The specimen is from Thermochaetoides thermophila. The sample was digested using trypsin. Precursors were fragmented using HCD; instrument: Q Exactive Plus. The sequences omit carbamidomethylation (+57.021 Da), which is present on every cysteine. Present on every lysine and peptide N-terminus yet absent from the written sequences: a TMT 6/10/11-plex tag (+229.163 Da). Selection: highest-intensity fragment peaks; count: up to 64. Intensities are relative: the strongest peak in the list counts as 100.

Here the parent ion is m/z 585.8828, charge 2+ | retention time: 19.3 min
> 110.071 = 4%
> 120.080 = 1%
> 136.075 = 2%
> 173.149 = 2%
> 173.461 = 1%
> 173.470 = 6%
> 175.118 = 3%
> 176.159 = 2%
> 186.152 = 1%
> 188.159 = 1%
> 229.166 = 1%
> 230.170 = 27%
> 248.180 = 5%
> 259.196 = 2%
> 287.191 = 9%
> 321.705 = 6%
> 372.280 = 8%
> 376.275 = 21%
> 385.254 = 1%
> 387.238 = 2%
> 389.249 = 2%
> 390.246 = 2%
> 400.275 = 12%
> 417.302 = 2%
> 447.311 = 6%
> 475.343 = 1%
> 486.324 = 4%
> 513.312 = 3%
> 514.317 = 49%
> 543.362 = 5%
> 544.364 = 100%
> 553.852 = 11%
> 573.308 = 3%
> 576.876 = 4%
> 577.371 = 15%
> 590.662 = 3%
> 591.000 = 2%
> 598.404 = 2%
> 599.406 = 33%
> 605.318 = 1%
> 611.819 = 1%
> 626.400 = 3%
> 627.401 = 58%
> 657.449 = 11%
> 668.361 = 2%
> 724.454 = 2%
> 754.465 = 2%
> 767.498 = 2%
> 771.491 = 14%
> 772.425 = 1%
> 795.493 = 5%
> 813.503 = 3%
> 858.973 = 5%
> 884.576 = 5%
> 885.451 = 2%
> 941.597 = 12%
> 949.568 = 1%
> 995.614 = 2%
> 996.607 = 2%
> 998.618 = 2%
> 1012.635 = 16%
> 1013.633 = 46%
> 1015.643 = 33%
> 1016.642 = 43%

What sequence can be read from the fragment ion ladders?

Given a precursor m/z of 585.8828 and a charge of 2+, the neutral mass equals 1169.751 Da.

y fragments, read from the C-terminus, starting with one water and one proton (19.018):
y1 376.275: +357.257 = K(+229.16)
y2 447.311: +71.036 = A
y3 544.364: +97.053 = P
y4 657.449: +113.085 = L/I
y5 771.491: +114.042 = N
y6 884.576: +113.085 = L/I
How far from the last y ion to MH+? 286.18 = G with the terminal +229.16

Starting from a proton (1.007), the b series reads from the N-terminus:
b1 287.191: +286.184 = G with the terminal +229.16
b2 400.275: +113.084 = L/I
b3 514.317: +114.042 = N
b4 627.401: +113.084 = L/I
b5 724.454: +97.053 = P
b6 795.493: +71.039 = A
Final b -> MH+ less water: 357.25 = K(+229.16)

GLNIPAK, calculated mass 1169.754 Da, is the peptide that was matched. Telling L from I takes more than these masses.

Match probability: 99%
What each peak is: 230.170 -> cleaved tag, 259.196 -> a1, 287.191 -> b1, 372.280 -> a2, 376.275 -> y1, 400.275 -> b2, 447.311 -> y2, 486.324 -> a3, 514.317 -> b3, 544.364 -> y3, 576.876 -> precursor-H2O^2, 577.371 -> precursor-NH3^2, 599.406 -> a4, 627.401 -> b4, 657.449 -> y4, 724.454 -> b5, 754.465 -> y5-NH3, 767.498 -> a6, 771.491 -> y5, 795.493 -> b6, 884.576 -> y6